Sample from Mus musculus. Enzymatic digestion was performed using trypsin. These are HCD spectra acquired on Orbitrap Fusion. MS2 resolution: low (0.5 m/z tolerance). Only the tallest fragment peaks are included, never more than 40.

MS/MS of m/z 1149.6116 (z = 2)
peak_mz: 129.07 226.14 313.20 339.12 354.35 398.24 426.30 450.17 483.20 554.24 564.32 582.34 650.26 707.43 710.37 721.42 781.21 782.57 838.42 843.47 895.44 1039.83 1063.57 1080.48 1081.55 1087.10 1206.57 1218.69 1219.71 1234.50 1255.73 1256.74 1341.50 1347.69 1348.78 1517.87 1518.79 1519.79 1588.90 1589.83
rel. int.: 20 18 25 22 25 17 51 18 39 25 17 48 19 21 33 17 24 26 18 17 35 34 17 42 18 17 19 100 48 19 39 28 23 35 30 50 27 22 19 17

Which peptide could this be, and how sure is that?
SPQLGVQAGLEPILSSATVDSTK (99%)

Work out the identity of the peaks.
450.17 [y4]; 650.26 [y6]; 721.42 [y7]; 895.44 [y9]; 1218.69 [y12]; 1347.69 [y13]; 1517.87 [y15]; 1588.90 [y16]; 313.20 [b3]; 426.30 [b4]; 483.20 [b5]; 582.34 [b6]; 710.37 [b7]; 838.42 [b9]; 1080.48 [b11]; 129.07 [y1-18]; 564.32 [b6-18]; 1063.57 [b11-17]; 398.24 [a4]; 554.24 [a6]; 1081.55 [b11+i]; 1219.71 [y12+i]; 1348.78 [y13+i]; 1518.79 [y15+i]; 1589.83 [y16+i]

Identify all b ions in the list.
b3, b4, b5, b6, b7, b9 and b11.

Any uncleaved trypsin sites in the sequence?
None present.

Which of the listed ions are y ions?
y4, y6, y7, y9, y12, y13, y15 and y16.

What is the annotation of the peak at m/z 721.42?
Ion y7 is the peak at m/z 721.42: the last 7 residues (ATVDSTK), charge 1+.